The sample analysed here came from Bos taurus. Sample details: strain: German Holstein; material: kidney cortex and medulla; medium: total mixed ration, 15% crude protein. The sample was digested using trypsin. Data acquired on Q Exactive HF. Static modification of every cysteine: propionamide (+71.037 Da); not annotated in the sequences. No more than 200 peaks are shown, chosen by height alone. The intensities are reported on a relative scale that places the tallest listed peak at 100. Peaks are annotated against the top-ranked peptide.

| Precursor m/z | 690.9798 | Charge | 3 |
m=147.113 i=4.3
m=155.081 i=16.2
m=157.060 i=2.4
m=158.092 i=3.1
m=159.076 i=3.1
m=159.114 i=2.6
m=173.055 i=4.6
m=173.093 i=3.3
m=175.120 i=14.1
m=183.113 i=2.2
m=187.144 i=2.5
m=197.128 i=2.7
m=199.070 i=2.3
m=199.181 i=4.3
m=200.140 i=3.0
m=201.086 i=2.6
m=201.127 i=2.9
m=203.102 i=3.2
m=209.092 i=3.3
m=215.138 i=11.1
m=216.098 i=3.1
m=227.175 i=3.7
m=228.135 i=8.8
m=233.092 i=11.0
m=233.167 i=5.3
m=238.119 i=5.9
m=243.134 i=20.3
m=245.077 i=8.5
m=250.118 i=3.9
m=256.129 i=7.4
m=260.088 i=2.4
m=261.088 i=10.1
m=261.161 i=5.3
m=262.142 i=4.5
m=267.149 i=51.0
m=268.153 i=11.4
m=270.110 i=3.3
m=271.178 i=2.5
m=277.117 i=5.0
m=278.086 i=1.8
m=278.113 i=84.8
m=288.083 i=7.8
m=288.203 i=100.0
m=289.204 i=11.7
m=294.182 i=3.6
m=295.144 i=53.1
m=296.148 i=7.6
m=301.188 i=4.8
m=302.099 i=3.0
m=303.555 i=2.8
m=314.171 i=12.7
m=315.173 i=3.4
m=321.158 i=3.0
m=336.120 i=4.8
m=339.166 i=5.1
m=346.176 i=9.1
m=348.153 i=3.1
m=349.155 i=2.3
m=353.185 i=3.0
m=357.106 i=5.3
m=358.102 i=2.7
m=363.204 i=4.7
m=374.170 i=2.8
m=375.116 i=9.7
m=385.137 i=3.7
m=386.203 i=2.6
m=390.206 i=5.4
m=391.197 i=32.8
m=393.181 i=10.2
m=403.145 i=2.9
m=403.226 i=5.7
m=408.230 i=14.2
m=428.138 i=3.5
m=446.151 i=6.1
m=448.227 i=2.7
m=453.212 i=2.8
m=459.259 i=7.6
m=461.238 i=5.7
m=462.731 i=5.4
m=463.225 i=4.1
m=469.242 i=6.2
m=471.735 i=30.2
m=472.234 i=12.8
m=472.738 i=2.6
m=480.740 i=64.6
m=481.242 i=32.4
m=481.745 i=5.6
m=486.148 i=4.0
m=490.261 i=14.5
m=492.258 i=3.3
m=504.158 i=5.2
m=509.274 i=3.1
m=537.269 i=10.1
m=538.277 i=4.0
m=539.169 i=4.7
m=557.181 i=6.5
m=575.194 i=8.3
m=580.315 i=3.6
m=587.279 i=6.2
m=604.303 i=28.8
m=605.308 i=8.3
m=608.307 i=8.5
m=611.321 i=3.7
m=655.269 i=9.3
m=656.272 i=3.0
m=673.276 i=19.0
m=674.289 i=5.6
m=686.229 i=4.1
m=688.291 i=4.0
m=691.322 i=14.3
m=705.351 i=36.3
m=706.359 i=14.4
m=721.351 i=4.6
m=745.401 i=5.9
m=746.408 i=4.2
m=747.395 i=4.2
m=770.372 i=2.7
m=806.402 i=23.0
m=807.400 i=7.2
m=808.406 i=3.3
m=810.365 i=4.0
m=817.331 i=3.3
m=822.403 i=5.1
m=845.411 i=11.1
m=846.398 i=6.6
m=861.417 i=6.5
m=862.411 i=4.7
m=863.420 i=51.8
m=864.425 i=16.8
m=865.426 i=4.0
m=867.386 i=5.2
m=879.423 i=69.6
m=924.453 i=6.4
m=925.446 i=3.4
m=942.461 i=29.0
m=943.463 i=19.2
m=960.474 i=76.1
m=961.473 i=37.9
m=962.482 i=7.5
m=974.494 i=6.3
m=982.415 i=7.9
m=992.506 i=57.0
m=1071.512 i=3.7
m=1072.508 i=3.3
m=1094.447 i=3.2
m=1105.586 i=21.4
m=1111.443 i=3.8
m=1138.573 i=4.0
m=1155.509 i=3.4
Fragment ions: 175.120 = y1; 288.203 = y2; 403.226 = y3; 490.261 = y4; 604.303 = y5; 705.351 = y6; 806.402 = y7; 863.420 = y8; 960.474 = y9; 480.740 = y9++; 295.144 = b2; 408.230 = b3; 537.269 = b4; 608.307 = b5; 810.365 = b7; 867.386 = b8; 982.415 = b9; 158.092 = y1-NH3; 271.178 = y2-NH3; 386.203 = y3-NH3; 587.279 = y5-NH3; 845.411 = y8-H2O; 846.398 = y8-NH3; 942.461 = y9-H2O; 471.735 = y9-H2O++; 1071.512 = y10-H2O; 267.149 = a2; 509.274 = a4; 580.315 = a5; 155.081 = internal PG; 159.076 = internal AS; 173.055 = internal DG; 173.093 = internal EA-CO; 201.086 = internal EA; 203.102 = internal TT; 215.138 = internal LE-CO; 216.098 = internal TN; 233.167 = internal FL-CO; 238.119 = internal PGT-H2O; 243.134 = internal LE; 245.077 = internal DE; 256.129 = internal PGT; 260.088 = internal SDG; 261.161 = internal FL; 288.083 = internal DGD; 302.099 = internal GDE; 314.171 = internal LEA; 374.170 = internal GTTN; 375.116 = internal SDGD; 403.145 = internal EASD; 461.238 = internal FLEA; 268.153 = a2 iso1; 289.204 = y2 iso1; 296.148 = b2 iso1; 315.173 = internal LEA iso1; 472.234 = y9-H2O++ iso1; 472.738 = y9-H2O++ iso2; 481.242 = y9++ iso1; 481.745 = y9++ iso2; 538.277 = b4 iso1; 605.308 = y5 iso1; 706.359 = y6 iso1; 807.400 = y7 iso1; 808.406 = y7 iso2; 864.425 = y8 iso1; 865.426 = y8 iso2; 943.463 = y9-H2O iso1; 961.473 = y9 iso1; 962.482 = y9 iso2; 1072.508 = y10-H2O iso1
Interpretation: FFLEASDGDEPGTTNSDLR
How sure: very strong
Modifications: none
Molecular formula: C88H131N23O35
Monoisotopic mass: 2069.9178 Da
Precursor mass error: -0.1 ppm
Explained intensity: 62%
Protein: Cadherin-16 (CDH16, Q5E9G7)
Taxon: Bos taurus
Peptide ends: one end was not made by the enzyme
Stretches of unproven order: S6-D7